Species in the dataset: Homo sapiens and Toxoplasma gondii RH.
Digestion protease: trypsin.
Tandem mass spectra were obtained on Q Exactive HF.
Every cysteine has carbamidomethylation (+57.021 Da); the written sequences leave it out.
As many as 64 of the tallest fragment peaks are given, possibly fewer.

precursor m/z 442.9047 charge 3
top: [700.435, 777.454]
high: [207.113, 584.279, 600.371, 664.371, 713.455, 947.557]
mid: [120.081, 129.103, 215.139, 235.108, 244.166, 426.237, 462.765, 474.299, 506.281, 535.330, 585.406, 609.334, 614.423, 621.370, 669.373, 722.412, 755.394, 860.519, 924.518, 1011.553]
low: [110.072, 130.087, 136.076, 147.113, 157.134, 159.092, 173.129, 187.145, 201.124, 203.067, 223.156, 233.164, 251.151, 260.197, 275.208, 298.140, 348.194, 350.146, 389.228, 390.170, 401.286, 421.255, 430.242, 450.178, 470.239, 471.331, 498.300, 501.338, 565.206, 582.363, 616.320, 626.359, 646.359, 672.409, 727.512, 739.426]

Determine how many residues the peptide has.
Its length is 11 residues.

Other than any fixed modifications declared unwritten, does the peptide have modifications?
Yes. To be listed: oxidation on M8.

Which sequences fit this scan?
DSISFLEM(+15.99)LKK
Assignment confidence: 0.99

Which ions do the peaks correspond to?
120.081 [immonium F], 129.103 [y1-H2O], 130.087 [y1-NH3], 147.113 [y1], 203.067 [b2], 275.208 [y2], 298.140 [b3-H2O], 348.194 [internal-ISF], 389.228 [y6²⁺], 390.170 [internal-LEM(+15.99)], 462.765 [y7²⁺], 471.331 [y4-CH4SO], 506.281 [y8²⁺], 535.330 [y4], 600.371 [y5-CH4SO], 646.359 [y5-H2O], 664.371 [y5], 713.455 [y6-CH4SO], 777.454 [y6], 860.519 [y7-CH4SO], 924.518 [y7], 947.557 [y8-CH4SO], 1011.553 [y8]